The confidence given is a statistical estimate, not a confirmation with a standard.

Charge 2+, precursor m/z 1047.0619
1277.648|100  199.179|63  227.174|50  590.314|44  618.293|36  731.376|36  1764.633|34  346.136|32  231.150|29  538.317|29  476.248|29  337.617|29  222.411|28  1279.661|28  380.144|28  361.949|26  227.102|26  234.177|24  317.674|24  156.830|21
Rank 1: LLFSEILPEMFLLASQNK (toss-up)
Observed mass: 2092.109 Da
Annotated peaks:
* 1277.648 = y11
* 199.179 = a2
* 227.174 = b2
* 590.314 = b5
* 618.293 = int PEMFL
* 731.376 = int PEMFLL
* 476.248 = y4

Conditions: Sample species: Flavobacterium johnsoniae UW101. Conditions of this sample: strain: UW101; material: soluble fraction; extract: SDS-PAGE gel bands, trypsin digest. enzyme=trypsin. Spectrometer: Orbitrap Fusion Lumos.